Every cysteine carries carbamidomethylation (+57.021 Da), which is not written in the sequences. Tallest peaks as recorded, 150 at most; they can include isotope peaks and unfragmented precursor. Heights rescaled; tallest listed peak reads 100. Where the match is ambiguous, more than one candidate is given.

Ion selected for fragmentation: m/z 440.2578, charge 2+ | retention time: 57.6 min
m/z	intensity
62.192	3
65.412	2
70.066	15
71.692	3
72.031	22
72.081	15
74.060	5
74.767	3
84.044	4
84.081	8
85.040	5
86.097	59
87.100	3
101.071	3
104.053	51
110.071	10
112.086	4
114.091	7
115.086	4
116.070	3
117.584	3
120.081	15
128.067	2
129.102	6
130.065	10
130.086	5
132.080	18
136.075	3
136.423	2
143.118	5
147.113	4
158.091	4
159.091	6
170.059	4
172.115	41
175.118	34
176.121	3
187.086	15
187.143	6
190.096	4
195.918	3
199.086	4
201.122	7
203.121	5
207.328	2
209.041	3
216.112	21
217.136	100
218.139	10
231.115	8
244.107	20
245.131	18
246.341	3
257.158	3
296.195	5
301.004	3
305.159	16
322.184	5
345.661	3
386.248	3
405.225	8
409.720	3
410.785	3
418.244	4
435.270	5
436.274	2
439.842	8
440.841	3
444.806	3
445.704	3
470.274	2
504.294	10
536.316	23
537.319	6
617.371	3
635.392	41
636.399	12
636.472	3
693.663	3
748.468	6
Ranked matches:
1. MIVTIFR | 0.99
Modifications: none | Formula: C41H70N10O9S | Explained intensity: 49% | Backbone bonds with an ion: 6 of 6 | From protein: Aspartate--tRNA(Asp/Asn) ligase (aspS, A0A0K2GA72) | Location: 256-262 | Protein's organism: Nitrospira moscoviensis | Neutral mass: 878.501 Da
Peak identities:
ion	m/z
imm(V)	72.08
imm(T)	74.06
imm(L/I)	86.10
imm(L/I) iso1	87.10
imm(M)	104.05
imm(R-NH3)	112.09
imm(F)	120.08
y1-NH3	158.09
y1	175.12
y1 iso1	176.12
internal VT	201.12
a2	217.14
a2 iso1	218.14
b2	245.13
y2-NH3	305.16
y2	322.18
y3-NH3	418.24
y3	435.27
y3 iso1	436.27
y4	536.32
y4 iso1	537.32
y5-H2O	617.37
y6	748.47

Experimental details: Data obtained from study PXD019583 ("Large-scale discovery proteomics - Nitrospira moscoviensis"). The sample under study is from Nitrospira moscoviensis. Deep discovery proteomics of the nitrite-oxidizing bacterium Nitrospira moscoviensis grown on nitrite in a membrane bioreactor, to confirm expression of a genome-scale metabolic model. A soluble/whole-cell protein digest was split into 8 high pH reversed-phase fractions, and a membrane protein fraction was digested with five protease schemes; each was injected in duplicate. Recorded for this sample: run type: fraction series; strain: M-1; genome: NZ_CP011801.1; material: cells; medium: NOB mineral salts medium with nitrite; setting: membrane bioreactor, steady state; extract: soluble protein fraction, high pH reversed-phase fractionated; fraction: high pH fraction 8. Proteolysis was carried out with trypsin. Tandem mass spectra were obtained on Q Exactive.